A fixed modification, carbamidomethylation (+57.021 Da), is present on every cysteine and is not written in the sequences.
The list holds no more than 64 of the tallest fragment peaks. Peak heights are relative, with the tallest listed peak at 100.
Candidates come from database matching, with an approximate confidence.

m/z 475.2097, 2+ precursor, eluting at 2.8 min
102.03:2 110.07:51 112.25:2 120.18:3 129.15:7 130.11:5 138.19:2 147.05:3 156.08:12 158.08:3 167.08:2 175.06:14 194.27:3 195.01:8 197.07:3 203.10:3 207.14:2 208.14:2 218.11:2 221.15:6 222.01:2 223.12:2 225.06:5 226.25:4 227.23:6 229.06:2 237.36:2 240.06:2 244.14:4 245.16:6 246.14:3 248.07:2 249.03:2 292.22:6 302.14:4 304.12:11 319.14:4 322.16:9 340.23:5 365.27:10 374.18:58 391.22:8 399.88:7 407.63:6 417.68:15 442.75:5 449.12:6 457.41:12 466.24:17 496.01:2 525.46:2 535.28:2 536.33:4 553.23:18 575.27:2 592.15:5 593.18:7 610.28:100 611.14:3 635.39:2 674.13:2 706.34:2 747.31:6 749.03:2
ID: DSHGSFGSR 0.99
Molecular formula: C38H56N14O15
Monoisotopic mass: 948.4050 Da
Share of listed intensity explained: 65%
Cleavages seen: 6 of 8
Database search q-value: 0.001
Neutral mass: 948.405 Da
Order not shown by the fragments: G7-R9
Interpreted peaks: Imm-H = 110.07; Imm-F = 120.18; y1-NH3 = 158.08; y1 or a2 = 175.06; b2 = 203.10; y2-H2O = 244.14; y2-NH3 = 245.16; y3-NH3 = 302.14; y3 = 319.14; b3-H2O = 322.16; b3 = 340.23; y7-H2O++ = 365.27; y7++ = 374.18; y8++ = 417.68; y4 = 466.24; y5-H2O = 535.28; y5 = 553.23; y6-H2O = 592.15; y6 = 610.28; y6 iso1 = 611.14

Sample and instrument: The digestion used trypsin. Instrument used: Orbitrap Fusion Lumos. Fragment tolerance: 0.5 m/z.